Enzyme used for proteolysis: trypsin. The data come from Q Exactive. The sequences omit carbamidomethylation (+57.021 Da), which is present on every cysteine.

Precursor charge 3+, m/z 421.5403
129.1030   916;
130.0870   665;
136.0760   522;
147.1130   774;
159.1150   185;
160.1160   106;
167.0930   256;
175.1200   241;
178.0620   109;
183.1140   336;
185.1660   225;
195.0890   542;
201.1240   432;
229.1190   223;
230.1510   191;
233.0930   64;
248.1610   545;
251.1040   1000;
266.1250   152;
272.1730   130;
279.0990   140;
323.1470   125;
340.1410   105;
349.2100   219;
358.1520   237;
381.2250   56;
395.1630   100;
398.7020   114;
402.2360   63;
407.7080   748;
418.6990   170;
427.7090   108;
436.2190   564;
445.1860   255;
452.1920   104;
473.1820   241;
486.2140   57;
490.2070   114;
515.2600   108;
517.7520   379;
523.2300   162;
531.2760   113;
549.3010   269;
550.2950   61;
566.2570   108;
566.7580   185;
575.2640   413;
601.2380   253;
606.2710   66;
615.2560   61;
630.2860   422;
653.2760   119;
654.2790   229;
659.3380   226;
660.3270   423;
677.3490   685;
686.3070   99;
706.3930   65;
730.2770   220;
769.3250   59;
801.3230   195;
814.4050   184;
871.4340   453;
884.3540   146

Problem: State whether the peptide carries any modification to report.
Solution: No, nothing to report.

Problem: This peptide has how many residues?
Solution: Length: 11 residues.

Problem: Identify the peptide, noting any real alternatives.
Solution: IDYGHQEATTK (confidence 0.99)

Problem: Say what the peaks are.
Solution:
129.1030  y1-H2O
130.0870  y1-NH3
136.0760  imm. Y
147.1130  y1
167.0930  int. GH-CO
195.0890  int. GH
201.1240  a2
229.1190  b2
230.1510  y2-H2O
248.1610  y2
251.1040  int. DY-CO
266.1250  int. HQ
279.0990  int. DY
323.1470  int. GHQ
349.2100  y3
358.1520  int. YGH
398.7020  y7-H2O 2+
402.2360  y4-H2O
407.7080  y7 2+
427.7090  y8-NH3 2+
436.2190  y8 2+
452.1920  int. GHQE
473.1820  int. DYGH
486.2140  int. YGHQ
517.7520  y9 2+
531.2760  y5-H2O
566.2570  y10-H2O 2+
575.2640  y10 2+
659.3380  y6-H2O
660.3270  y6-NH3
677.3490  y6
814.4050  y7
871.4340  y8

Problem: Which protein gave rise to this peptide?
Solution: Glutamate synthase 1 [NADH], chloroplastic (GLT1, Q9LV03), residues 2043 to 2053 (not unique: other genes encoding it, 3).

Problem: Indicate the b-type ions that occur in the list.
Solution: b2.

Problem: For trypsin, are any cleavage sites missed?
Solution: None.